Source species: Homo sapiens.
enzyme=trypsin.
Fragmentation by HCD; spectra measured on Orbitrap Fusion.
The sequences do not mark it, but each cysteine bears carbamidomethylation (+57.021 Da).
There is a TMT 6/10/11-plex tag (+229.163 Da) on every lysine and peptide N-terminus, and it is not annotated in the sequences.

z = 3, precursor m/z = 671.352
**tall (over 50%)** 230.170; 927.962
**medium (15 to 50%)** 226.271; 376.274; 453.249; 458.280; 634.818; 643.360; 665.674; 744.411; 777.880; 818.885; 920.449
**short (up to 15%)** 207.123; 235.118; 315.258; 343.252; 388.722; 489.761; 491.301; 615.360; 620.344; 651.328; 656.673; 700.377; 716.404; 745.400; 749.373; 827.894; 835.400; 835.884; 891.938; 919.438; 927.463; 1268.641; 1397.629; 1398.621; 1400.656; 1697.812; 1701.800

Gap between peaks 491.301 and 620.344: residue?
The residue mass of glutamate (E) is 129.043, which matches the gap of 129.043.

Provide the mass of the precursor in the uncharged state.
Applying (m/z − 1.00728) × 3 yields 2011.034 Da.

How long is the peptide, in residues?
Length: 13 residues.

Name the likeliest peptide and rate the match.
LDGQTPHEEREDK
How sure: 0.99

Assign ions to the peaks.
207.123,internal PH-CO
230.170,intact tag
235.118,internal PH
315.258,a1
343.252,b1
376.274,y1
388.722,y4++
453.249,y5++
458.280,b2
489.761,b7++
491.301,y2
615.360,a4
620.344,y3
634.818,y8++
643.360,b4
665.674,precursor-NH3+++
744.411,b5
749.373,y10++
777.880,y11++
818.885,b12++
835.400,y12++
1268.641,y8

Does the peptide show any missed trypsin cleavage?
Missed after R10; count 1.